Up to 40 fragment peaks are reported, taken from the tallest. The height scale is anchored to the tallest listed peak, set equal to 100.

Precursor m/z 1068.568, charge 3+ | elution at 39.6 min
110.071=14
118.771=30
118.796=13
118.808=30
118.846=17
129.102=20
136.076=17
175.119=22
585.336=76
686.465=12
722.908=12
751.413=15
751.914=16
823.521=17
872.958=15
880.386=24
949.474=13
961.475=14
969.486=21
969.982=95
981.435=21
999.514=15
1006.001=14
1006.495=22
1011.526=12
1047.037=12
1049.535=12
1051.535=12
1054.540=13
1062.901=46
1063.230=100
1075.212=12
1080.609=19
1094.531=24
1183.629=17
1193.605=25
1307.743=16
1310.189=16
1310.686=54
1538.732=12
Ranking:
#1 VRLTN[Deamidated]GEEVIAYIGGEGHNLQEHSIVLVR, highly likely, 90%
PTMs: deamidation on N5; Molecular formula: C140H227N41O45; Calculated mass: 3202.6735 Da; Explained intensity: 50%; Cleavages seen: 12 of 28; Neutral mass: 3202.682 Da; Order not shown by the fragments: V1-N5, G6-V9, I10-A11, Y12-I13, G14-E16, Q21-E22, S24-V28
Peak assignments: 110.071 is imm. H; 136.076 is imm. Y; 175.119 is y1; 585.336 is b5; 686.465 is y6; 722.908 is y12(2+); 751.413 is y13(2+); 751.914 is y13(2+) 13C; 823.521 is y7; 872.958 is y16(2+); 999.514 is b9; 1006.001 is b19(2+); 1006.495 is b19(2+) 13C; 1062.901 is precursor-NH3(3+); 1063.230 is precursor-NH3(3+) 13C; 1080.609 is y9; 1183.629 is b11; 1307.743 is y11; 1310.189 is y24(2+)

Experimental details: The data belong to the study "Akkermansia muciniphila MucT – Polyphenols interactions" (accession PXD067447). The sample derives from Akkermansia muciniphila ATCC BAA-835. Sample conditions: strain: MucT (ATCC BAA-835); material: cells; medium: basal medium; treatment: vehicle control; time: 21 h. Digestion protease: trypsin. The instrument was Orbitrap Exploris 480, and the fragmentation method was HCD.